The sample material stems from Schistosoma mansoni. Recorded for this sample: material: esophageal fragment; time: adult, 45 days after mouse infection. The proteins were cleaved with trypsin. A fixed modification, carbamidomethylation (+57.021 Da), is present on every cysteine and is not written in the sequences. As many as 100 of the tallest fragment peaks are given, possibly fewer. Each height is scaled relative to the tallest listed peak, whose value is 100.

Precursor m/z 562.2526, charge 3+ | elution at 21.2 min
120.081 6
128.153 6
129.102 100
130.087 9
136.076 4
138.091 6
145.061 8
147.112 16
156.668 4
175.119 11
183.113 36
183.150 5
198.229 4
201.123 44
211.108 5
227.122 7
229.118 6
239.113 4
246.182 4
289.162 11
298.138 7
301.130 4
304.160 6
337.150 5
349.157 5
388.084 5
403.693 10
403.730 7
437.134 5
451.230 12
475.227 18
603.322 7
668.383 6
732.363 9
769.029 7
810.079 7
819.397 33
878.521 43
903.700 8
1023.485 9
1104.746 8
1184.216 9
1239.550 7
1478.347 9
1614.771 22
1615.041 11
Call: EVSGSSDGFSEKGENR [99%]
Formula: C67H105N21O30
Precursor error: +1.4 ppm
Explained intensity: 29%
Backbone bonds with an ion: 8 of 15
Protein match: Protein phosphatase 1 regulatory subunit 14B (A0A3Q0KD16)
Location: 18-33
Organism: Schistosoma mansoni
Precursor neutral mass: 1683.736 Da
Fragment ions:
ion	m/z
a2	201.123
y7	819.397
y4	475.227
y1	175.119
y2	289.162
y9	1023.485
y6	732.363
b3-H2O	298.138
y5	603.322
b2	229.118
imm. F	120.081
b2-H2O	211.108